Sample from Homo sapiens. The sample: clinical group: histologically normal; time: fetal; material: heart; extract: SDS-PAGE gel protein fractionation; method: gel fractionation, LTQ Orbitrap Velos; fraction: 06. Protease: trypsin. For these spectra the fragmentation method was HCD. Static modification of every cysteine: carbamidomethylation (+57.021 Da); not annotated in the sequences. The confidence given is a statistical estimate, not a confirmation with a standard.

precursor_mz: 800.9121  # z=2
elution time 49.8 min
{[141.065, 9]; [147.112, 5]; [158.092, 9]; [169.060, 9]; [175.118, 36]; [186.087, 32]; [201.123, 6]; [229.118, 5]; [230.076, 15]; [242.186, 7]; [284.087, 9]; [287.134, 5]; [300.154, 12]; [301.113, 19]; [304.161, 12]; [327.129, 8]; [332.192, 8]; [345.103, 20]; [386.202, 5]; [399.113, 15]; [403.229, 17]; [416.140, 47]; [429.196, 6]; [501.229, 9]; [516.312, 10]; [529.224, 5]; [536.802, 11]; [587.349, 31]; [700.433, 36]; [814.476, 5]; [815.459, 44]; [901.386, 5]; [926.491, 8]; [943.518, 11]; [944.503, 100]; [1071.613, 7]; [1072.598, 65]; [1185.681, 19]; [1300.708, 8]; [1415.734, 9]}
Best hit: ANDDLKEN[Deamidated]IAIVER (99%)
Modified residues: deamidation on N8
Theoretical neutral mass: 1599.8104 Da
Precursor error: -0.5 ppm
Explained intensity: 92%
Neutral mass: 1599.810 Da
Order taken from the database: A1-N2
Annotation: 158.092 a2 | 169.060 b2-NH3 | 175.118 y1 | 186.087 b2 | 201.123 int(DL-CO) | 229.118 int(DL) | 230.076 int(ND) | 242.186 int(LK) | 284.087 b3-NH3 | 287.134 y2-NH3 | 300.154 int(N[Deamidated]IA) | 301.113 b3 | 304.161 y2 | 345.103 int(NDD) | 386.202 y3-NH3 | 399.113 b4-NH3 | 403.229 y3 | 416.140 b4 | 429.196 int(EN[Deamidated]IA) | 501.229 a5 | 516.312 y4 | 529.224 b5 | 536.802 y9++ | 587.349 y5 | 700.433 y6 | 815.459 y7 | 901.386 b8 | 926.491 y8-H2O | 944.503 y8 | 1072.598 y9 | 1185.681 y10 | 1300.708 y11 | 1415.734 y12